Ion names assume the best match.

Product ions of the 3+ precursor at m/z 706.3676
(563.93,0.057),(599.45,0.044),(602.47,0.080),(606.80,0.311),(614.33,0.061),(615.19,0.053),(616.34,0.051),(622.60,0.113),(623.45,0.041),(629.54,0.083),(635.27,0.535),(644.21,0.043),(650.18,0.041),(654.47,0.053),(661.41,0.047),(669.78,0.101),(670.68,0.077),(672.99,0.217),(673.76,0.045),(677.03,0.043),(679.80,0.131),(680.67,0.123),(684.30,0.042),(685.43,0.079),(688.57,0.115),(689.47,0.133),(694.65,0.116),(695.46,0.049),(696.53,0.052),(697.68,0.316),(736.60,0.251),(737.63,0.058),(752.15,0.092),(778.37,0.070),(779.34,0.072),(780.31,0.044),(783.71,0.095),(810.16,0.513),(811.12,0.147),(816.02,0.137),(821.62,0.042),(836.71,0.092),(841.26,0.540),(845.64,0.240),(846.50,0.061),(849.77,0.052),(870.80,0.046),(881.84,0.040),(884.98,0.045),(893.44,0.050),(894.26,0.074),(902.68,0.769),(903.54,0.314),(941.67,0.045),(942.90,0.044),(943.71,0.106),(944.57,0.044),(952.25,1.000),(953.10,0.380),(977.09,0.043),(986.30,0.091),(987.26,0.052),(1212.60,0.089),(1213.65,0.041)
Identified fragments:
m/z 622.60: y10 2+
m/z 635.27: y16 3+
m/z 672.99: y17 3+
m/z 679.80: y11 2+
m/z 688.57: y6
m/z 736.60: y12 2+
m/z 810.16: y13 2+
m/z 845.64: y14 2+
m/z 902.68: y15 2+
m/z 952.25: y16 2+
m/z 986.30: b17 2+
ID: TLVNAFLDDM(+15.99)HRPALPYK
Confidence: 99%
Mods: oxidation on M10
Chemical formula: C96H149N25O27S
Calculated monoisotopic mass: 2116.0775 Da
Error: +1.6 ppm
Precursor neutral mass: 2116.081 Da
Residues the ladder does not order: D9-R12, P13-Y17

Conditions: Species in the dataset: Bathymodiolus thermophilus and Bathymodiolus azoricus. The sample: material: gill tissue. Digestion enzyme: trypsin. Low-resolution MS/MS; allow 0.5 m/z on fragment masses.